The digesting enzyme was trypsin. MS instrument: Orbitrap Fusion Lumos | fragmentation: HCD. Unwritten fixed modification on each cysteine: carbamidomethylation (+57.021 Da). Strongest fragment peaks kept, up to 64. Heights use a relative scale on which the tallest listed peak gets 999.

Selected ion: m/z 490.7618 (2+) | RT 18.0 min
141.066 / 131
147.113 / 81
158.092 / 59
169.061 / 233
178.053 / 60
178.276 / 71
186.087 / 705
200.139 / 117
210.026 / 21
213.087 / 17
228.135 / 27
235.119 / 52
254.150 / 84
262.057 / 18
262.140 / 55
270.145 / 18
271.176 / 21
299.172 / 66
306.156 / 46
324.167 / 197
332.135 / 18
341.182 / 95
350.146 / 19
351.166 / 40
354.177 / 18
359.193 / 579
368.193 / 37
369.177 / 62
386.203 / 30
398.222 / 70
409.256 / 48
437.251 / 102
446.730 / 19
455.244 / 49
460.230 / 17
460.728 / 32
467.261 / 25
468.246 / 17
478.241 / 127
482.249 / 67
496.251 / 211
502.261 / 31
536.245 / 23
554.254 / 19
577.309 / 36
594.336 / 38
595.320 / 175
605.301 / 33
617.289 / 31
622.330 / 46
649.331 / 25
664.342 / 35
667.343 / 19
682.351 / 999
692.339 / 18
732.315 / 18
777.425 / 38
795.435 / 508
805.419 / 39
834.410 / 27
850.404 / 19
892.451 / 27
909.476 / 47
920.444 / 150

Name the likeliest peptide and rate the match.
ANISVHPDK (0.99)

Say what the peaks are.
mz,ion
682.351,y6+
186.087,b2+
359.193,y3+
795.435,y7+
169.061,b2-NH3+
496.251,y4+
324.167,int SVH
595.320,y5+
478.241,y4-H2O+
200.139,int NI-CO
437.251,int ISVH
341.182,y3-H2O+
147.113,y1+
398.222,y7++
482.249,p-NH3++
299.172,b3+
369.177,b4-NH3+
158.092,a2+
262.140,y2+
235.119,int HP
455.244,y8++
909.476,y8+
306.156,int SVH-H2O
622.330,b6+
777.425,y7-H2O+
594.336,a6+
368.193,b4-H2O+
577.309,y5-H2O+
664.342,y6-H2O+
605.301,b6-NH3+
386.203,b4+
228.135,int NI
892.451,y8-NH3+
834.410,b8+
467.261,b5-H2O+
271.176,a3+
350.146,int HPD
446.730,y8-NH3++
213.087,int PD
468.246,b5-NH3+

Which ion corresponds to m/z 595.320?
The peak at m/z 595.320 is y5+: the last 5 residues (VHPDK), charge 1+.

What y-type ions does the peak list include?
y1, y2, y3, y4, y5, y6, y7 and y8.

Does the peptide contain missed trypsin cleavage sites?
Count: 0.